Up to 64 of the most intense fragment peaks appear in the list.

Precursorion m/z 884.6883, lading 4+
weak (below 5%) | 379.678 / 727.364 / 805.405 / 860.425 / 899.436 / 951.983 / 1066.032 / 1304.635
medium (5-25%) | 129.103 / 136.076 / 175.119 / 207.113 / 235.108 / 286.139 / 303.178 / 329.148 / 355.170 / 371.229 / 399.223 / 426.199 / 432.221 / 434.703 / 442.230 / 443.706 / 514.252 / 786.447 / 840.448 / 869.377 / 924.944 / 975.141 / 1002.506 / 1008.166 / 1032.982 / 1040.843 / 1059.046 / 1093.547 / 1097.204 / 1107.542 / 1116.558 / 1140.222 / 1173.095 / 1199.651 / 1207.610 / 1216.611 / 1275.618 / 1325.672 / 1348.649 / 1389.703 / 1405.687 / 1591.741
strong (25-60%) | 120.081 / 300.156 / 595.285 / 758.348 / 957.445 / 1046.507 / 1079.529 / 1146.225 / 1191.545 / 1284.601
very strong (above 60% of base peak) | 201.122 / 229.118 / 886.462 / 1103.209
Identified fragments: F immonium = 120.08 | Y immonium = 136.08 | y1 = 175.12 | a2 = 201.12 | SF-28 internal = 207.11 | b2 = 229.12 | SF internal = 235.11 | AVD internal = 286.14 | b3 = 300.16 | y2 = 303.18 | DVN internal = 329.15 | a4 = 371.23 | y5(2+) = 379.68 | b4 = 399.22 | y3 = 432.22 | y6-18(2+) = 434.70 | DVNL internal = 442.23 | y6(2+) = 443.71 | b5 = 514.25 | y4 = 595.29 | b7 = 727.36 | y5 = 758.35 | b8 = 840.45 | y14(2+) = 860.43 | y6-17 = 869.38 | y23(3+) = 899.44 | y15(2+) = 924.94 | y7 = 957.45 | y25(3+) = 975.14 | y26(3+) = 1008.17 | y17(2+) = 1032.98 | y27(3+) = 1046.51 | b20(2+) = 1066.03 | y28(3+) = 1079.53 | y29(3+) = 1103.21 | b21-18(2+) = 1107.54 | b21(2+) = 1116.56 | y30(3+) = 1146.23 | b22(2+) = 1173.10 | y9 = 1191.55 | b23-18(2+) = 1207.61 | b23(2+) = 1216.61 | y22(2+) = 1284.60 | y10 = 1304.64 | b25(2+) = 1325.67 | y23(2+) = 1348.65 | b26(2+) = 1389.70 | y11 = 1405.69 | y13 = 1591.74
Candidate peptides:
1. VEAVDVNLKPASTFTN[Deamidated]EKGETISFAQYYEQR [95%]
Modifications: deamidation on N16; Elemental formula: C157H239N39O54; Calculated mass: 3534.7155 Da; Backbone bonds with an ion: 24 of 30; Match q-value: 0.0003; Residues the ladder does not order: P10-F14, T15-N16, G19-E20

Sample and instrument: The sample analysed here came from Paramecium triaurelia. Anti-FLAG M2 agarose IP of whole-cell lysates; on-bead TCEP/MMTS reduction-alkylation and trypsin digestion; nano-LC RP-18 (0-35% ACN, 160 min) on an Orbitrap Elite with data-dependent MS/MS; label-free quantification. Sample details: strain: 51; material: whole cells; time: about 1.5 h before onset of autogamy; extract: anti-FLAG immunoprecipitation. Enzyme used for proteolysis: trypsin. What were the spectra measured on? LTQ Orbitrap Elite.